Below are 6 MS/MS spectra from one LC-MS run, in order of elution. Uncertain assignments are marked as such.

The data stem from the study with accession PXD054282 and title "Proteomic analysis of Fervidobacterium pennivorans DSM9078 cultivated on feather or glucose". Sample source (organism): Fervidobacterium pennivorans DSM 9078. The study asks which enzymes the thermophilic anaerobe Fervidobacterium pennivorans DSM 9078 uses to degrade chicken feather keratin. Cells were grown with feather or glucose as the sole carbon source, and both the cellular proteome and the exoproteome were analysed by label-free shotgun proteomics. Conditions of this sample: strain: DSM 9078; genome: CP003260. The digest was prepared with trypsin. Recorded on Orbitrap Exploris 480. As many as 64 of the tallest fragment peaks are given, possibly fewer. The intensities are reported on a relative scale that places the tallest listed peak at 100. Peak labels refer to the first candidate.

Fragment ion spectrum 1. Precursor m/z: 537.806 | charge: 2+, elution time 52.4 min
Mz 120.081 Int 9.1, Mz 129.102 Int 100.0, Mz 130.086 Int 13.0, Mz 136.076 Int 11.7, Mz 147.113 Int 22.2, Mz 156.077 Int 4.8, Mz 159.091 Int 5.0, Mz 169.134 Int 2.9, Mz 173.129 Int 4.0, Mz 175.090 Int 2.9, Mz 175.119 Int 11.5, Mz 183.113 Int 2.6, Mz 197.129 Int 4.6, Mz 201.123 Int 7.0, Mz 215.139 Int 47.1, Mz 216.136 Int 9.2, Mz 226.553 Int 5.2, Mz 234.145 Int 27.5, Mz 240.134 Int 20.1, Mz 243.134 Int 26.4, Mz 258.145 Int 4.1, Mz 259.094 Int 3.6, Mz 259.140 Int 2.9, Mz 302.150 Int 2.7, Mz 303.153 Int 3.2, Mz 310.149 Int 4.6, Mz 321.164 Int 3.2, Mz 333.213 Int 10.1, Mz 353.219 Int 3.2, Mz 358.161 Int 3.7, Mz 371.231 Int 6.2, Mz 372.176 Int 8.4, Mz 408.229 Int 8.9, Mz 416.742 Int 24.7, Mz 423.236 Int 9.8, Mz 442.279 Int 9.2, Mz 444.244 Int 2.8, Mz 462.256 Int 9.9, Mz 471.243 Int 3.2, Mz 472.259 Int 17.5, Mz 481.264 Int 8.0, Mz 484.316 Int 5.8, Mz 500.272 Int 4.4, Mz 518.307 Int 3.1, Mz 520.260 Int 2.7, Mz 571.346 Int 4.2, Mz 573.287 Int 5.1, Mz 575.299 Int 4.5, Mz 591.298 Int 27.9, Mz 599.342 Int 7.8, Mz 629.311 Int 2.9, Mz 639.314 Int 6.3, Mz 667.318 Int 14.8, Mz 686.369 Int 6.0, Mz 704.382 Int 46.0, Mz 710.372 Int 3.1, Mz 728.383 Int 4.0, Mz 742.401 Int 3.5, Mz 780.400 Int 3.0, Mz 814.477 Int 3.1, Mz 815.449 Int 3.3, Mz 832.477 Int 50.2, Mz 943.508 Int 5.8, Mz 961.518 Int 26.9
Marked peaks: y1-H2O (129.102), y1-NH3 (130.086), y1 (147.113), a2 (215.139), y2-H2O (216.136), y2 (234.145), int EK-H2O (240.134), b2 (243.134), int EK (258.145), int EE (259.094), y3 (333.213), b3-H2O (353.219), int EEV (358.161), b3 (371.231), int IEE (372.176), y7-NH3^2 (408.229), y7^2 (416.742), y4-H2O (444.244), y4 (462.256), int IEEV (471.243), y8-H2O^2 (472.259), y8^2 (481.264), b4 (484.316), int EKIE (500.272), y5-H2O (573.287), y5 (591.298), y6-H2O (686.369), y6 (704.382), b6 (742.401), y7-NH3 (815.449), y7 (832.477), y8-H2O (943.508), y8 (961.518)
Sequence: IEKIEEVSK 99%
PTMs: none | Stretches of unproven order: none

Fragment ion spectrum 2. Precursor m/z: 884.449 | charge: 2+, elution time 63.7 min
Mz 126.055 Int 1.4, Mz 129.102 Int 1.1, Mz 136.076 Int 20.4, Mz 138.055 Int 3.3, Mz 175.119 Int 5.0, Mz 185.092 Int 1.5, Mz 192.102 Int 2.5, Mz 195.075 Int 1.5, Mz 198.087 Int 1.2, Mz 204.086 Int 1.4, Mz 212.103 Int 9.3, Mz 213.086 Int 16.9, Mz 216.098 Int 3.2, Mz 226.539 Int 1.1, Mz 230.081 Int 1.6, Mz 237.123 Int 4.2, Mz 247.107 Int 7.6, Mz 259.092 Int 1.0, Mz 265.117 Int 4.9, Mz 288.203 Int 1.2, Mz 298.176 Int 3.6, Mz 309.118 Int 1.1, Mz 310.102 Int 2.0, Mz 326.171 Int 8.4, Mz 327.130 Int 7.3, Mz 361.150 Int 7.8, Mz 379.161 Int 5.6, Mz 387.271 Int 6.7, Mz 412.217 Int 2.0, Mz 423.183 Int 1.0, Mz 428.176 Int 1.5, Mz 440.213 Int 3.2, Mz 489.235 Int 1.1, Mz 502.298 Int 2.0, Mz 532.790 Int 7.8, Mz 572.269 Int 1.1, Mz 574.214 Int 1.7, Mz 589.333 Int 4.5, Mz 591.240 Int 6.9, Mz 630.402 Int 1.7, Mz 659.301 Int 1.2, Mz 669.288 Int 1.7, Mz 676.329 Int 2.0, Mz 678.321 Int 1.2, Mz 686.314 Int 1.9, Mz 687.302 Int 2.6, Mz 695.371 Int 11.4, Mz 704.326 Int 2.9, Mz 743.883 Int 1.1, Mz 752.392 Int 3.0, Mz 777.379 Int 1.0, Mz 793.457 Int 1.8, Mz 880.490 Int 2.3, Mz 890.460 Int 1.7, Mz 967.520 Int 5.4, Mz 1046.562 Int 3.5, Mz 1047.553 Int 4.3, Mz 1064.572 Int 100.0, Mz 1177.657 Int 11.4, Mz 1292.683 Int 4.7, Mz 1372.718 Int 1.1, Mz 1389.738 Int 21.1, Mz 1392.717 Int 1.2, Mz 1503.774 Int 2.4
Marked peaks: imm Y (136.076), y1 (175.119), int PS (185.092), int TN-H2O (198.087), int NP (212.103), int PD (213.086), int TN (216.098), a2 (237.123), b2-H2O (247.107), b2 (265.117), y2 (288.203), int IPS (298.176), int PDI (326.171), int NPD (327.130), b3-H2O (361.150), b3 (379.161), y3 (387.271), int TNPD (428.176), int NPDI (440.213), y4 (502.298), y9^2 (532.790), b5-NH3 (574.214), y10^2 (589.333), b5 (591.240), a6 (676.329), b6-H2O (686.314), b6-NH3 (687.302), y12^2 (695.371), b6 (704.326), y13-NH3^2 (743.883), y13^2 (752.392), y6 (793.457), y7 (880.490), y8 (967.520), y9-H2O (1046.562), y9-NH3 (1047.553), y9 (1064.572), y10 (1177.657), y11 (1292.683), y12-NH3 (1372.718), y12 (1389.738), y13 (1503.774)
Sequence: YTNPDIPSSYKDVIR 99%
PTMs: none | Stretches of unproven order: Y1-T2, Y10-K11

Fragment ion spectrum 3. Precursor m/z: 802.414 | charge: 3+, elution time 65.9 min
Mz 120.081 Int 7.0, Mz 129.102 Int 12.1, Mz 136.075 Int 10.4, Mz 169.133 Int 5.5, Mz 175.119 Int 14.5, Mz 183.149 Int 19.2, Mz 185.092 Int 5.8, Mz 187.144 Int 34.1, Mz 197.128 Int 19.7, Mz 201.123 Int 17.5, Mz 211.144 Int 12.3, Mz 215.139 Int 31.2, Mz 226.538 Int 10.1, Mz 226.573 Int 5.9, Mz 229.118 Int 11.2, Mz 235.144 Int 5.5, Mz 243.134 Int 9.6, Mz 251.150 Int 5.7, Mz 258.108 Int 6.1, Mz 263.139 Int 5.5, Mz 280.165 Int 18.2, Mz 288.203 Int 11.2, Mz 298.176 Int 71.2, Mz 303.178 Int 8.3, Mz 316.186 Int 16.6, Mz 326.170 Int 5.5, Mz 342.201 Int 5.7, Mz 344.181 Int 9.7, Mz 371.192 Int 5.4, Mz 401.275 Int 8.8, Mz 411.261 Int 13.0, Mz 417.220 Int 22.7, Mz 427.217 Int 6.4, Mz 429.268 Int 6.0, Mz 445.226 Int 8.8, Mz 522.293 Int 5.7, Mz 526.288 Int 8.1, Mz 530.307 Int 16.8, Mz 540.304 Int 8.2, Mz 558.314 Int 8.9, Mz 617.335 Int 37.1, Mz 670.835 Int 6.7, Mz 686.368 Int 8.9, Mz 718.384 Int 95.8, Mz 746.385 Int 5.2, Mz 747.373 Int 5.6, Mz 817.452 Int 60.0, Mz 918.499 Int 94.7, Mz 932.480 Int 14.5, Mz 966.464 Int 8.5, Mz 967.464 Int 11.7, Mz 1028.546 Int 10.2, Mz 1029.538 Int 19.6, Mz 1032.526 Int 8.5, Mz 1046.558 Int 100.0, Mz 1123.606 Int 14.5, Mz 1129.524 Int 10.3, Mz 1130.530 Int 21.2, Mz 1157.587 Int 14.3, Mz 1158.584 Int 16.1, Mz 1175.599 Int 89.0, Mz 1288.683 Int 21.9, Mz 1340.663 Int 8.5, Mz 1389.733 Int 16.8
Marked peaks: -
Sequence: not identified

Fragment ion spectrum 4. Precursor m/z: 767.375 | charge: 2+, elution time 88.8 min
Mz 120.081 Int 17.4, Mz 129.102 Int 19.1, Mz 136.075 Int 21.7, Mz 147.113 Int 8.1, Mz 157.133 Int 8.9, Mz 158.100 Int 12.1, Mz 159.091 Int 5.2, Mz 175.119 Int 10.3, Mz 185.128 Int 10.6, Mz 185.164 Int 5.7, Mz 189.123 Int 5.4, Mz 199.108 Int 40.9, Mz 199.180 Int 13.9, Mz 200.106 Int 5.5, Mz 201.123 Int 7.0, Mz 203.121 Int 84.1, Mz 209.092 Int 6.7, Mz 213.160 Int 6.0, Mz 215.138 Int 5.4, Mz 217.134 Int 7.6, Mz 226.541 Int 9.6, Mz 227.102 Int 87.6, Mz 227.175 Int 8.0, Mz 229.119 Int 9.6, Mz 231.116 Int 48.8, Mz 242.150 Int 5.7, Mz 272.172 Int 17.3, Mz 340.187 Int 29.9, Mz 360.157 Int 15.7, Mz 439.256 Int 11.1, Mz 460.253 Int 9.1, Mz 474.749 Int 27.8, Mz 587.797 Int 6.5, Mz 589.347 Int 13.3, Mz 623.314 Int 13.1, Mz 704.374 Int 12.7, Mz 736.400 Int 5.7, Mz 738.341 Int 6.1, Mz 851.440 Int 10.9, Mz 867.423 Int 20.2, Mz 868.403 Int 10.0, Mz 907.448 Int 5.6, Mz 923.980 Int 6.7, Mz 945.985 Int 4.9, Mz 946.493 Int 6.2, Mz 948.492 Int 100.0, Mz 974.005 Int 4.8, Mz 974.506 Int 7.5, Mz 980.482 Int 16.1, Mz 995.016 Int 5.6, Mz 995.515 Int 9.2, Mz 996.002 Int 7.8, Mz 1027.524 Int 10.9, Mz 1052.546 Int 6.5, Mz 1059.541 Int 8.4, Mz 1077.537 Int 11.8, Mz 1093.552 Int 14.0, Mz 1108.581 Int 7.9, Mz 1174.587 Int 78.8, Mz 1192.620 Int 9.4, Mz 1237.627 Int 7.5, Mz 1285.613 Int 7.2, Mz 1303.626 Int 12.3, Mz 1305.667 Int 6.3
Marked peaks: imm F (120.081), y2 (189.123), int EP-CO (199.108), int VE-CO (201.123), a2 (203.121), int EP-H2O (209.092), int EP (227.102), int VE (229.119), b2 (231.116), b3 (360.157), y8^2 (474.749), y10^2 (587.797), y5 (589.347), y6 (704.374), y7 (851.440), y8 (948.492), y9 (1077.537), y10 (1174.587), y11-H2O (1285.613), y11 (1303.626)
Sequence: MVEPEPFDRPFGL 99%
PTMs: none | Stretches of unproven order: M1-V2, R9-F11, G12-L13

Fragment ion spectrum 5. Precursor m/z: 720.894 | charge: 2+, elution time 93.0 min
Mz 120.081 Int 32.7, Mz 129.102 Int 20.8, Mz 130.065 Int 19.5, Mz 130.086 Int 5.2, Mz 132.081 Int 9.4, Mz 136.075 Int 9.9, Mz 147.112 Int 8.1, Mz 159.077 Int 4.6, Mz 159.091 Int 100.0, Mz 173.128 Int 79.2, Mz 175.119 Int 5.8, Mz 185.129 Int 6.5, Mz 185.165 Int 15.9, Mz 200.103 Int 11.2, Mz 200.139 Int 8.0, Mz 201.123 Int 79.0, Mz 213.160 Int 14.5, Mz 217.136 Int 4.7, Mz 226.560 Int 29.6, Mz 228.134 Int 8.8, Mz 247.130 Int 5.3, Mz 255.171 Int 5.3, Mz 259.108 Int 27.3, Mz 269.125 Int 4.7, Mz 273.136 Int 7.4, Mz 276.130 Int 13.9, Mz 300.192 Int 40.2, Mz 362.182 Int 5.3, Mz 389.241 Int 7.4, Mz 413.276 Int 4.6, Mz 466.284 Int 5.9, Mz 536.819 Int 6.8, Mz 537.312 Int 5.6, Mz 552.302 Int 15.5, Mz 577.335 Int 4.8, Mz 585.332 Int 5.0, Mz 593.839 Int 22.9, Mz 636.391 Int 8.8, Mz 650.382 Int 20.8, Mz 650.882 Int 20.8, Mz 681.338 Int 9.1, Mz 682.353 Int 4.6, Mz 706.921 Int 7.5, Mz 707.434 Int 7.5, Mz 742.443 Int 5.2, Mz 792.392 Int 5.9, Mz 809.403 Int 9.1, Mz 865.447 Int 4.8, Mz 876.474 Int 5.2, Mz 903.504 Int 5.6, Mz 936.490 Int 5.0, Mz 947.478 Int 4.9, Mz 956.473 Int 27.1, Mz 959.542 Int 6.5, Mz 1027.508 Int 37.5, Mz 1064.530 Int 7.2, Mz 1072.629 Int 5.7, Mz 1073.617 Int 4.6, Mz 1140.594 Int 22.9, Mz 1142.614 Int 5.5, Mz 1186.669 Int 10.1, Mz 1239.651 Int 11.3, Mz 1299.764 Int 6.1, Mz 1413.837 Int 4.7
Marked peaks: imm F (120.081), y1-H2O (129.102), y1-NH3 (130.086), imm Y (136.075), y1 (147.112), a2 (173.128), int LA (185.129), int IV-CO (185.165), b2 (201.123), int IV (213.160), b3 (300.192), y3 (389.241), b4 (413.276), y4 (552.302), y6 (809.403), y7 (956.473), y8 (1027.508), y9 (1140.594), y10 (1239.651)
Sequence: SIVLAFQEYLEK with an M+1 precursor 99%
PTMs: none | Stretches of unproven order: S1-I2, Q7-E8, L10-E11

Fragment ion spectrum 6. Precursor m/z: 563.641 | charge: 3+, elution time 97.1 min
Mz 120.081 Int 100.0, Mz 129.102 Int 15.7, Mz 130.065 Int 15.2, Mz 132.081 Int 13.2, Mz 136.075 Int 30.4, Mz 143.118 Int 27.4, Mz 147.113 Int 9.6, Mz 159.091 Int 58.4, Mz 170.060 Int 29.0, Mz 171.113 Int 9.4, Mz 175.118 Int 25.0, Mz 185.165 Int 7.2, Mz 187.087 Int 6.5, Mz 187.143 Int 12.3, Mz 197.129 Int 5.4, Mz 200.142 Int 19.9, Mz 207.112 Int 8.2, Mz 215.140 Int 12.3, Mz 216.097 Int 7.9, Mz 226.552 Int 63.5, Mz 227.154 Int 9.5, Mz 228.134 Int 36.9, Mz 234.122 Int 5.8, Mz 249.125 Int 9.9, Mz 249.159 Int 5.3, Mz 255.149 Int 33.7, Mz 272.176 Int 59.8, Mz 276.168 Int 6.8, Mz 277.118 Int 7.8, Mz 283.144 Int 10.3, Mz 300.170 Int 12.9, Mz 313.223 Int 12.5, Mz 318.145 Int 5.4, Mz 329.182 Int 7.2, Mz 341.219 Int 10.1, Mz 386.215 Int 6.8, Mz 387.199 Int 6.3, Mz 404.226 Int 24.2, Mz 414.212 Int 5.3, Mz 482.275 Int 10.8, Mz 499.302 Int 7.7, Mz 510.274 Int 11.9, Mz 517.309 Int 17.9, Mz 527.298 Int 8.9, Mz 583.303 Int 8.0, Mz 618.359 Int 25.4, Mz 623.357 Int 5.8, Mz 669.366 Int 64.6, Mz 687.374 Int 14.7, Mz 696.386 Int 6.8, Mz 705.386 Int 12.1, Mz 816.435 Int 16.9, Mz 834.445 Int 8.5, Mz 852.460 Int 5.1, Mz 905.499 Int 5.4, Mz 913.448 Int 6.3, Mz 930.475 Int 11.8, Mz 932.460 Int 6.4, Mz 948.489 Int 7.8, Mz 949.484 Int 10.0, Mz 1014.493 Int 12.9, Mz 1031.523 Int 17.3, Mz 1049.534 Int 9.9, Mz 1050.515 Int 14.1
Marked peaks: -
Sequence: not identified